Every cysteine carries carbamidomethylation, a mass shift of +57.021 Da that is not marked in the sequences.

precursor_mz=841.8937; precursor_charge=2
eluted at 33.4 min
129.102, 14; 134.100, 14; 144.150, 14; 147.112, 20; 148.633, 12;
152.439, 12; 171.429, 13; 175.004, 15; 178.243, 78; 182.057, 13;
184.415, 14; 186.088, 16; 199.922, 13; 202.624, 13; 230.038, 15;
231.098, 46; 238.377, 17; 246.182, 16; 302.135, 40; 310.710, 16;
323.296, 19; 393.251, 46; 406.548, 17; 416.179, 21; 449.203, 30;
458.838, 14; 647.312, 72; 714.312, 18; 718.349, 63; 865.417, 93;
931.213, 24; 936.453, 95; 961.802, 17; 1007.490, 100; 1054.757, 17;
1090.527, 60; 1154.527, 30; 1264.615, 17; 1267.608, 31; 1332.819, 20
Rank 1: TEANLM[Oxidation]AAFAGESQAR, 99%
PTMs: oxidation on M6 | Theoretical neutral mass: 1681.7730 Da | Precursor mass error: -0.1 ppm | Measured neutral mass: 1681.773 Da | Residues whose order the peaks leave open: T1-E2, G11-R16
Fragment annotation:
  186.088 int(AN)
  231.098 b2
  302.135 b3
  416.179 b4
  647.312 y6
  718.349 y7
  865.417 y8
  936.453 y9
  1007.490 y10
  1090.527 y11-CH4SO
  1154.527 y11
  1267.608 y12

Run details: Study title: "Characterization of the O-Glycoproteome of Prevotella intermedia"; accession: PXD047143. The specimen is from Prevotella intermedia ATCC 25611 = DSM 20706. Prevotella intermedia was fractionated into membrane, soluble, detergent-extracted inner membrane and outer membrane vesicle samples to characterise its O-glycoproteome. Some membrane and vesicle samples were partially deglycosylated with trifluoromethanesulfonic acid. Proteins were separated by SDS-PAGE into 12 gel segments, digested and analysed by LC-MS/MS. Sample details: strain: ATCC 25611. Digestion protease: trypsin. Run on Orbitrap Fusion Lumos, fragmented with HCD.